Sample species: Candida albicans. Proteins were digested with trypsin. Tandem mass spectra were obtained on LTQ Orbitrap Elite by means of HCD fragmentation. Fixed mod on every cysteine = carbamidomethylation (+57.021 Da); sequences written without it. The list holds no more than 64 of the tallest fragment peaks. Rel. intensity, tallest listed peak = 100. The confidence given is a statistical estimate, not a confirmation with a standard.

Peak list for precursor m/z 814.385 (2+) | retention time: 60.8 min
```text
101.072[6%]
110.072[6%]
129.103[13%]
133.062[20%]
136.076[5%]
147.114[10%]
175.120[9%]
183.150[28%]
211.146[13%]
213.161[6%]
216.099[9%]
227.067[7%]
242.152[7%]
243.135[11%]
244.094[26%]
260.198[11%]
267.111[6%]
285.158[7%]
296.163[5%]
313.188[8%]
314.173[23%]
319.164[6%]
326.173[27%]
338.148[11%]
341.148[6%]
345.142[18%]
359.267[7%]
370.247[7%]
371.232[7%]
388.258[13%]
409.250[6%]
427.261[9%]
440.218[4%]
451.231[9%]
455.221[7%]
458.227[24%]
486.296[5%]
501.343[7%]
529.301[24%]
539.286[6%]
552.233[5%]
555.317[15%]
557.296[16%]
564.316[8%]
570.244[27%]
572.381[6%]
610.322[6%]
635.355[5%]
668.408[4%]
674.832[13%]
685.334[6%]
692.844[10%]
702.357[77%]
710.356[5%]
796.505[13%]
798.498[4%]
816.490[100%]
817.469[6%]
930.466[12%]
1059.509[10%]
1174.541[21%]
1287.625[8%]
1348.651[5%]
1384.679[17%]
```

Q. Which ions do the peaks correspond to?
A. 702.357 y6, 326.173 int. PLD, 570.244 int. PLDED, 244.094 b2, 1174.541 y10, 1384.679 y12, 930.466 y8, 1059.509 y9, 692.844 y12 2+, 175.120 y1, 216.099 a2, 1287.625 y11, 227.067 b2-NH3, 685.334 y6-NH3, 341.148 b3, 101.072 Imm-Q, 552.233 b5-NH3

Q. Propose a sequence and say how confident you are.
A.
* DQPLDEDIPTNNTR	0.99

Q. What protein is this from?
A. Sec1p (SEC1, Q5AH58), residues 535 to 548.